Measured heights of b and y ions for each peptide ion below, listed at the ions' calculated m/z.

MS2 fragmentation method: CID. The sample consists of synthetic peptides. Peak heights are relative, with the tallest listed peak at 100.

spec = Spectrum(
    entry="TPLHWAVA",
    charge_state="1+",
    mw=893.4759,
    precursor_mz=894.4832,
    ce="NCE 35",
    mass_to_charge=np.array([805.436, 706.367, 635.330, 583.299, 449.251, 696.383, 793.436]),
    i=np.array([100, 35, 19, 13, 6, 5, 2]),
    ion=["b7", "b6", "b5", "y5", "b4", "y6", "y7"]
)

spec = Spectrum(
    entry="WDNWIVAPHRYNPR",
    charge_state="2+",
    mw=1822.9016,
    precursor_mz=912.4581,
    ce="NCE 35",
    mass_to_charge=np.array([761.905, 705.379, 1552.744, 416.156, 549.278, 602.236, 611.844, 939.491, 1010.528, 1109.596, 470.249, 505.768, 555.302, 819.418, 825.402]),
    i=np.array([100, 3, 3, 2, 2, 2, 2, 2, 2, 2, 1, 1, 1, 1, 1]),
    ion=["y12 2+", "y5", "b12", "b3", "y4", "b4", "y10 2+", "y7", "y8", "y9", "y7 2+", "y8 2+", "y9 2+", "y13 2+", "b13 2+"]
)

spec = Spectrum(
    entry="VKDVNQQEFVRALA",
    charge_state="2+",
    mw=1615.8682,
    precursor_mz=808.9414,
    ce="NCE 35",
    mass_to_charge=np.array([764.418, 707.875, 1389.712, 676.414, 759.407, 1175.617, 430.277, 672.357, 933.515, 1187.605, 684.367, 1274.685, 1061.574, 529.346, 941.469, 343.198, 556.309, 695.360, 1088.537, 594.306, 637.846, 442.266, 588.312, 531.291, 403.232, 467.261, 544.772, 1343.707, 471.238]),
    i=np.array([100, 50, 33, 31, 29, 27, 26, 26, 25, 23, 16, 15, 14, 10, 10, 8, 8, 8, 8, 6, 6, 5, 5, 4, 2, 2, 2, 2, 1]),
    ion=["b13 2+", "b12 2+", "y12", "y6", "y13 2+", "y10", "y4", "b11 2+", "y8", "b10", "b6", "y11", "y9", "y5", "b8", "b3", "b5", "y12 2+", "b9", "b10 2+", "y11 2+", "b4", "y10 2+", "y9 2+", "y7 2+", "y8 2+", "b9 2+", "b11", "b8 2+"]
)

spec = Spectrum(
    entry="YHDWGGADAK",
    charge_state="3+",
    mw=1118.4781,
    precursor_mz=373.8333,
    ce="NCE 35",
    mass_to_charge=np.array([461.235, 330.132, 451.675, 333.177, 218.150, 231.121, 301.130, 259.632, 404.214, 358.643, 518.257, 659.257, 394.162, 602.236, 487.194, 202.611, 352.672, 716.279, 416.156, 147.113, 478.715, 410.185, 787.316, 151.068]),
    i=np.array([100, 99, 55, 52, 51, 48, 38, 35, 35, 32, 32, 28, 27, 19, 12, 11, 8, 8, 7, 5, 3, 2, 2, 1]),
    ion=["y5", "b5 2+", "b8 2+", "y3", "y2", "y5 2+", "b2", "y6 2+", "y4", "b6 2+", "y6", "b5", "b7 2+", "b4", "b9 2+", "y4 2+", "y7 2+", "b6", "b3", "y1", "y9 2+", "y8 2+", "b7", "b2 2+"]
)

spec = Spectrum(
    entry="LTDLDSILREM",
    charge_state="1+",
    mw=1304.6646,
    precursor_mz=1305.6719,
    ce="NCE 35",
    mass_to_charge=np.array([748.402, 976.513, 1156.621, 1027.578, 1091.540, 863.429, 661.370, 758.393, 1192.588, 548.286]),
    i=np.array([100, 88, 15, 10, 6, 3, 2, 2, 2, 1]),
    ion=["y6", "y8", "b10", "b9", "y9", "y7", "y5", "b7", "y10", "y4"]
)